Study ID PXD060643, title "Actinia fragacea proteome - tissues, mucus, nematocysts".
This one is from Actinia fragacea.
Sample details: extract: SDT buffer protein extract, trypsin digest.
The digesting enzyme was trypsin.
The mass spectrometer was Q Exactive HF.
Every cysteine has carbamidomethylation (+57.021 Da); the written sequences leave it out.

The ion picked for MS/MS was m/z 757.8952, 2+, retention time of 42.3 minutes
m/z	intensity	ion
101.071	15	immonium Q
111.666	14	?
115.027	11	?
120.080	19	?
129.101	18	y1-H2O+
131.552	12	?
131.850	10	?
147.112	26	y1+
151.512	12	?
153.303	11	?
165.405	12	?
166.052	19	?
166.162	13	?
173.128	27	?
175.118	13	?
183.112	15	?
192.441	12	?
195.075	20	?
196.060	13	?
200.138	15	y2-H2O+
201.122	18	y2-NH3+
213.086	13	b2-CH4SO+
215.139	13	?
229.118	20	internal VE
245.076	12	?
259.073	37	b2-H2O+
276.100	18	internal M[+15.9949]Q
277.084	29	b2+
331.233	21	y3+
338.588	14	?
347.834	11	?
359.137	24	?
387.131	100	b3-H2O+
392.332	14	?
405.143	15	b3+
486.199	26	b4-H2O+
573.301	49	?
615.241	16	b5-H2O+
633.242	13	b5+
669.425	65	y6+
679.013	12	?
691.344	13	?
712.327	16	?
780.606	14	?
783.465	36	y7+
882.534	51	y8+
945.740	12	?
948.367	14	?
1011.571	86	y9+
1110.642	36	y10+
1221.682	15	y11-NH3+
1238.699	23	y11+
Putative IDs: {"EM[+15.9949]QVEVNPQLLAK": "very high"}
Mods: oxidation on M2
Molecular formula: C65H111N17O22S
Calculated monoisotopic mass: 1513.7810 Da
Error: -3.4 ppm
Share of listed intensity explained: 61%
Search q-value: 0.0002
Protein: Uncharacterized protein LOC116307431 (LOC116307431, A0A6P8J1S5)